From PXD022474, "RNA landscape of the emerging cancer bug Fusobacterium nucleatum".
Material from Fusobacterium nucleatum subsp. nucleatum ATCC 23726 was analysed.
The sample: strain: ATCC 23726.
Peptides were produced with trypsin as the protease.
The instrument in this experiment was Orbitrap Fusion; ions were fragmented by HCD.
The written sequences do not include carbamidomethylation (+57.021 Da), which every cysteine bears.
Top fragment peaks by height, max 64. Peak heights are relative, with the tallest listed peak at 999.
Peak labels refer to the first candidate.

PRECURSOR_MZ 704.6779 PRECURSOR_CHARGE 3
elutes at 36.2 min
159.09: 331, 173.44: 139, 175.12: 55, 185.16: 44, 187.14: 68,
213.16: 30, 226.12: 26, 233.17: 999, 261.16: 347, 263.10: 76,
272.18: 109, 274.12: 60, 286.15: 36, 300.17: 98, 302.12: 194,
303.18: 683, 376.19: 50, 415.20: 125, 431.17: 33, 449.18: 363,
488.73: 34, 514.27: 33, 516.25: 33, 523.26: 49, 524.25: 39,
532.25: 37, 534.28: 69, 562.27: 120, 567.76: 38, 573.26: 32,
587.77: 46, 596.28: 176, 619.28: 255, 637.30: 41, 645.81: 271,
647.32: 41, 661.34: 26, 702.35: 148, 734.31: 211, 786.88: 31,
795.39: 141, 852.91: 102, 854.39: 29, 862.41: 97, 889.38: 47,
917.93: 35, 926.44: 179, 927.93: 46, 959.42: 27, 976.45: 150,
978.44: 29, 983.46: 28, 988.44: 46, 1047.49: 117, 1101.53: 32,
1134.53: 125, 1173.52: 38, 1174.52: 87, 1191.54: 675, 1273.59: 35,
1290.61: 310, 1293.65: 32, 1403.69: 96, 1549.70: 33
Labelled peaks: 175.12 -> y1; 303.18 -> y2; 532.25 -> y4; 619.28 -> y5; 734.31 -> y6; 862.41 -> y7; 976.45 -> y8; 488.73 -> y8²⁺; 1047.49 -> y9; 524.25 -> y9²⁺; 1134.53 -> y10; 567.76 -> y10²⁺; 1191.54 -> y11; 596.28 -> y11²⁺; 1290.61 -> y12; 645.81 -> y12²⁺; 1403.69 -> y13; 702.35 -> y13²⁺; 795.39 -> y14²⁺; 852.91 -> y15²⁺; 926.44 -> y16²⁺; 261.16 -> b2; 523.26 -> b4; 286.15 -> y2-NH3; 959.42 -> y8-NH3; 1173.52 -> y11-H2O; 1174.52 -> y11-NH3; 587.77 -> y11-NH3²⁺; 1273.59 -> y12-NH3; 637.30 -> y12-NH3²⁺; 786.88 -> y14-NH3²⁺; 917.93 -> y16-NH3²⁺; 233.17 -> a2; 263.10 -> internal FD; 272.18 -> internal WL-CO; 274.12 -> internal DW-CO; 300.17 -> internal WL; 302.12 -> internal DW; 376.19 -> internal LFD; 415.20 -> internal DWL; 449.18 -> internal FDW; 514.27 -> internal DWLV; 562.27 -> internal LFDW; 159.09 -> imm W
Assignment: FLFDWLVGSANKDSNDQR (confidence 0.99)
Mods: none
Chemical formula: C94H138N26O30
Calculated mass: 2111.0072 Da
Observed mass: 2111.012 Da
Stretches of unproven order: F1-L2, N15-D16